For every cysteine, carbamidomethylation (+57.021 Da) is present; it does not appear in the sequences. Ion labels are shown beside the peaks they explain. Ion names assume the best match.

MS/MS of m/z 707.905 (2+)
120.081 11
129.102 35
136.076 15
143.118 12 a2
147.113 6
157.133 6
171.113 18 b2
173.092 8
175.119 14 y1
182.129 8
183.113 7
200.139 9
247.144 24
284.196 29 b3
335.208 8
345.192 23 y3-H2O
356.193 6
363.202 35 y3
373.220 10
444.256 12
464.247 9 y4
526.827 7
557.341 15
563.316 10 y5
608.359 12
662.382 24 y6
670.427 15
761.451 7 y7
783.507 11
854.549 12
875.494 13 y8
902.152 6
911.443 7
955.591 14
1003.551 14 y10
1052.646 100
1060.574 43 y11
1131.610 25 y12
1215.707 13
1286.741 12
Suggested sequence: GLLAGGANVVVTTSR
P(correct): 99%
PTMs: none
Formula: C60H107N19O20
Calculated mass: 1413.7940 Da
Source protein: Fatty acid synthase subunit alpha (A0A0F7SEZ3)
Protein positions: 873-887
Species: Phaffia rhodozyma
Stretches of unproven order: G1-L2, G6-A7, T13-S14
Probably mixed in: KAYPTALILAPTR (2+), giving b2 200.139, y3 373.220, y4 444.256, y5 557.341, y6 670.427, y7 783.507, y8 854.549, y9 955.591, y10 1052.646, y11 1215.707, y12 1286.741

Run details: The analysed material came from Phaffia rhodozyma. The sample: strain: CBS 6938; genotype: wild type; material: cells; time: 12 h culture; extract: K-ε-GG ubiquitin remnant peptide enrichment. Peptides were produced with trypsin as the protease. Measured on Q Exactive HF-X (HCD).